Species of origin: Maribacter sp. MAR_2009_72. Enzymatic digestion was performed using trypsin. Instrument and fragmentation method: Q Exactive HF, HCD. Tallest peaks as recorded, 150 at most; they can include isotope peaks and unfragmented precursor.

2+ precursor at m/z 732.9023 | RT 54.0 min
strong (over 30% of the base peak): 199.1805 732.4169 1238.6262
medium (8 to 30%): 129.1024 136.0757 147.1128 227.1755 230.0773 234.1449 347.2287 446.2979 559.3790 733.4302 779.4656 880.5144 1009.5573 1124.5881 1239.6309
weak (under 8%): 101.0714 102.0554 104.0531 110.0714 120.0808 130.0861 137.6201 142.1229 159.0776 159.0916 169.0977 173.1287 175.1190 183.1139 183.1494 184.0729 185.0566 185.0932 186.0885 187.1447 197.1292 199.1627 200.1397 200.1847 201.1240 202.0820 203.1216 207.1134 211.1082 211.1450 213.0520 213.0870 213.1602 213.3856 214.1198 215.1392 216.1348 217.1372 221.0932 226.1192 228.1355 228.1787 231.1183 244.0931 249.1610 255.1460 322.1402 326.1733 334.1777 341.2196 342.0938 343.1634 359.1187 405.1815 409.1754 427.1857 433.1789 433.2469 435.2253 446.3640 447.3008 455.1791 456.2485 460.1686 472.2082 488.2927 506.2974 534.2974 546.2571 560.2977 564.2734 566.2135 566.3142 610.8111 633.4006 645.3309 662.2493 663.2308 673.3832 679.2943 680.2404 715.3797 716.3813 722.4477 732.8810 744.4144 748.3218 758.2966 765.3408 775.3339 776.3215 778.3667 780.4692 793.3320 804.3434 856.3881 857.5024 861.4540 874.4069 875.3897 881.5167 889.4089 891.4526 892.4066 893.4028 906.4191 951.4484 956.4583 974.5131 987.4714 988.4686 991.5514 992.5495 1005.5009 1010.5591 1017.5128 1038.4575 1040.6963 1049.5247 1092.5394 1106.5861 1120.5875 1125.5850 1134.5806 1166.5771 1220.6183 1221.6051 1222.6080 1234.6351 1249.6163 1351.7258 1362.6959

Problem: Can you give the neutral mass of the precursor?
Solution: 1463.790 Da, from (m/z − 1.00728) × 2.

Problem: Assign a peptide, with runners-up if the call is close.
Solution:
1) LINDETGYIVLSK [99%]

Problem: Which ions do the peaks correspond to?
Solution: 102.0554 is immonium E, 129.1024 is y1-H2O, 130.0861 is y1-NH3, 136.0757 is immonium Y, 147.1128 is y1, 159.0776 is TG internal, 173.1287 is LS-CO internal, 183.1139 is LS-H2O internal, 199.1805 is a2, 200.1397 is IN-CO internal, 200.1847 is a2 13C, 201.1240 is LS internal, 202.0820 is ND-CO internal, 213.1602 is IV internal, 216.1348 is y2-H2O, 221.0932 is GY internal, 227.1755 is b2, 228.1355 is IN internal, 228.1787 is b2 13C, 230.0773 is ND internal, 234.1449 is y2, 322.1402 is TGY internal, 334.1777 is GYI internal, 341.2196 is b3, 343.1634 is IND internal, 347.2287 is y3, 359.1187 is NDE internal, 433.2469 is GYIV internal, 435.2253 is TGYI internal, 446.2979 is y4, 447.3008 is y4 13C, 456.2485 is b4, 460.1686 is NDET internal, 559.3790 is y5, 610.8111 is y11-H2O²⁺, 722.4477 is y6, 779.4656 is y7, 780.4692 is y7 13C, 880.5144 is y8, 881.5167 is y8 13C, 906.4191 is b8, 991.5514 is y9-H2O, 992.5495 is y9-H2O 13C, 1009.5573 is y9, 1010.5591 is y9 13C, 1124.5881 is y10, 1125.5850 is y10 13C, 1220.6183 is y11-H2O, 1221.6051 is y11-NH3, 1222.6080 is y11-NH3 13C, 1238.6262 is y11, 1239.6309 is y11 13C

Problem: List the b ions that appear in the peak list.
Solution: b2, b3, b4 and b8.